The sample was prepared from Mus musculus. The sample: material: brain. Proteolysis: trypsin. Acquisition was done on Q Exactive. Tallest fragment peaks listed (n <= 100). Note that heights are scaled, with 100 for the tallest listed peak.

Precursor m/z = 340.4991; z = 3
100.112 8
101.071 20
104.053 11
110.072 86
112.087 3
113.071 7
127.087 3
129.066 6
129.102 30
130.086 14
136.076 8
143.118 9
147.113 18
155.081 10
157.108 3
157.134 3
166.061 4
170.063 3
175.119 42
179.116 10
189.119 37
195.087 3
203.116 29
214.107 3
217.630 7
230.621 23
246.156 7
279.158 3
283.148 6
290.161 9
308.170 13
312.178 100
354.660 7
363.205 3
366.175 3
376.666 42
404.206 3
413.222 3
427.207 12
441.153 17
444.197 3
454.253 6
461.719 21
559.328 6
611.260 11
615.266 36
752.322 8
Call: PGLHGMDHR (confident, 99%)
Elemental formula: C42H66N16O12S | Theoretical neutral mass: 1018.4767 Da | Backbone bonds with an ion: 7 of 8 | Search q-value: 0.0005 | Protein: IQ motif and SEC7 domain-containing protein 1 (Iqsec1, Q8R0S2) | Species: Mus musculus | Precursor neutral mass: 1018.475 Da | Order not fixed by the main ion series: G5-M6
Interpreted peaks:
- Imm-M, 104.053
- Imm-H, 110.072
- Imm-R-NH3, 112.087
- a2, 127.087
- b2, 155.081
- y1-H2O, 157.108
- y1, 175.119
- int HG, 195.087
- b4^2, 203.116
- y3^2, 214.107
- int GLH, 308.170
- y2, 312.178
- b7^2, 354.660
- y6^2, 376.666
- y3, 427.207
- int HGMD, 441.153
- y8^2, 461.719
- y5, 615.266
- y6, 752.322